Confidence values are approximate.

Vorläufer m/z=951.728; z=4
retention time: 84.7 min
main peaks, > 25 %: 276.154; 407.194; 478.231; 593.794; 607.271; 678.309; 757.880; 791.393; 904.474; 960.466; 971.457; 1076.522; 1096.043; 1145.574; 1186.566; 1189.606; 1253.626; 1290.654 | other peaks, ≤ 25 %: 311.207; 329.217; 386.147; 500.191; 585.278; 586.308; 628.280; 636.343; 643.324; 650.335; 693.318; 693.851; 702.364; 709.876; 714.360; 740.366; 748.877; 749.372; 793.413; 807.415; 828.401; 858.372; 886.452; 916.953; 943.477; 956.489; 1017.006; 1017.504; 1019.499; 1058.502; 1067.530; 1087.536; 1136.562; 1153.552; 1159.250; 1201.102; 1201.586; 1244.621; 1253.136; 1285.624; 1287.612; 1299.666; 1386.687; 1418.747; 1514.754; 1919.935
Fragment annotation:
y(2) +EK 276.154
y(3) +M 407.194
y(4) +A 478.231
y(5) +E 607.271
y(6) +A 678.309
y(7) +I 791.393
y(8) +L 904.474
y(9) +D 1019.499
y(10) +G 1076.522
y(11) +I 1189.606
y(12) +T 1290.654
y(13) +K 1418.747
y(13) 2+ 709.876
y(17) 2+ 916.953
y(18) +S 1919.935
y(18) 2+ 960.466
y(19) 2+ +I 1017.006
y(20) 2+ +T 1067.530
y(21) 2+ +G 1096.043
y(22) 2+ +V 1145.574
b(3) +LSK 329.217
b(6) +PC[+57.0215]Q 714.360
b(7) +N 828.401
b(8) +K 956.489
b(10) 2+ +TE 593.794
b(11) +I 1299.666
b(11) 2+ 650.335
b(12) +S 1386.687
b(12) 2+ 693.851
b(13) +Q 1514.754
b(13) 2+ 757.880
b(14) 2+ +V 807.415
b(16) 2+ +GT 886.452
y(10)-H2O 1058.502
y(21)-NH3 2+ 1087.536
y(22)-H2O 2+ 1136.562
y(23)-NH3 2+ 1201.102
y(24)-NH3 2+ 1244.621
b(3)-H2O 311.207
b(10)-NH3 2+ 585.278
b(13)-H2O 2+ 748.877
b(13)-NH3 2+ 749.372
internal PC[+57.0215]Q 386.147
internal PC[+57.0215]QN 500.191
internal PC[+57.0215]QNK 628.280
y(19) 2+ iso1 1017.504
Possible peptides: {"LSKPC[+57.0215]QNKTEISQVGTISANNDKTIGDLIAEAMEK": "high"}
Modified residues: carbamidomethylation on C5; Theoretical neutral mass: 3802.9081 Da

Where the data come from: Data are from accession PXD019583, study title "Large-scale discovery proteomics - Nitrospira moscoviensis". The sample was obtained from Nitrospira moscoviensis. The sample: run type: fraction series; strain: M-1; genome: NZ_CP011801.1; material: cells; medium: NOB mineral salts medium with nitrite; setting: membrane bioreactor, steady state; extract: soluble protein fraction, high pH reversed-phase fractionated; fraction: high pH fraction 6. The peptides come from proteins digested with trypsin. MS/MS acquired on Q Exactive.